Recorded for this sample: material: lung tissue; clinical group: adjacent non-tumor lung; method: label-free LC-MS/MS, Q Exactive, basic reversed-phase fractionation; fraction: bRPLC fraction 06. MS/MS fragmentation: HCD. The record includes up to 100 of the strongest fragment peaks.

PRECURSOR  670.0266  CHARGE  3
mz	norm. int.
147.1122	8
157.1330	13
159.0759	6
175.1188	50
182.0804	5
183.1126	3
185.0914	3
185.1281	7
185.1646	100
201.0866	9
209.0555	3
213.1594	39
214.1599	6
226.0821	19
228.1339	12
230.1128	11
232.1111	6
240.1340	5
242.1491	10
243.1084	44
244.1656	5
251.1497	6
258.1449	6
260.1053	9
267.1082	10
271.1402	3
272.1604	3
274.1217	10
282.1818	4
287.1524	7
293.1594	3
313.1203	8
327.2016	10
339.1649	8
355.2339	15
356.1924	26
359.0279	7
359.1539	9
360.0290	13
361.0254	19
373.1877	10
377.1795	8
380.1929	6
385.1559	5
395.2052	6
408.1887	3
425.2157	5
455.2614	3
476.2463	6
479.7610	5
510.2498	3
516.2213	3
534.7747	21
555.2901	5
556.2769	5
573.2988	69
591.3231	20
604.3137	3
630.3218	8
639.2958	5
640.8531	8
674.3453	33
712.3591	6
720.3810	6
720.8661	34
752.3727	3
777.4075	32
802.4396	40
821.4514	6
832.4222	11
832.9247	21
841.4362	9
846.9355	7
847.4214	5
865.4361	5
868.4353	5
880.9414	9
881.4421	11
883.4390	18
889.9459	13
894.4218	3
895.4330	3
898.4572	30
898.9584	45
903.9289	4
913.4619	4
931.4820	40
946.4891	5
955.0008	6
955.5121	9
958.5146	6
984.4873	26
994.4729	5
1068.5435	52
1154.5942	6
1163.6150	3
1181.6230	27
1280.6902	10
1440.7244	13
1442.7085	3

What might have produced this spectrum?
VLNQLC[Carbamidomethyl]VLHEKTPVSDR
P(correct): 0.99
Next best: none

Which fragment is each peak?
175.1188 → y1 +R
377.1795 → y3 +SD
476.2463 → y4 +V
573.2988 → y5 +P
287.1524 → y5++
674.3453 → y6 +T
802.4396 → y7 +K
931.4820 → y8 +E
1068.5435 → y9 +H
534.7747 → y9++
1181.6230 → y10 +L
1280.6902 → y11 +V
640.8531 → y11++
1440.7244 → y12 +C[Carbamidomethyl]
720.8661 → y12++
777.4075 → y13++ +L
841.4362 → y14++ +Q
898.4572 → y15++ +N
955.0008 → y16++ +L
213.1594 → b2 +VL
327.2016 → b3 +N
455.2614 → b4 +Q
230.1128 → y4-NH3++
555.2901 → y5-H2O
556.2769 → y5-NH3
1163.6150 → y10-H2O
712.3591 → y12-NH3++
832.9247 → y14-NH3++
889.9459 → y15-NH3++
946.4891 → y16-NH3++
185.1646 → a2
228.1339 → int. LN
232.1111 → int. C[Carbamidomethyl]V-CO
240.1340 → int. EK-H2O
242.1491 → int. QL
243.1084 → int. NQ
251.1497 → int. LH
258.1449 → int. EK
260.1053 → int. C[Carbamidomethyl]V
267.1082 → int. HE
274.1217 → int. LC[Carbamidomethyl]
356.1924 → int. LNQ
373.1877 → int. LC[Carbamidomethyl]V
380.1929 → int. LHE
395.2052 → int. HEK
510.2498 → int. C[Carbamidomethyl]VLH
516.2213 → int. NQLC[Carbamidomethyl]
898.9584 → y15++ M+1

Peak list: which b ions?
b2, b3 and b4.

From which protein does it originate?
Albumin (ALB, P02768), residues 480 to 496.

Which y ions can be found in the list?
y1, y3, y4, y5, y6, y7, y8, y9, y10, y11, y12, y13, y14, y15 and y16.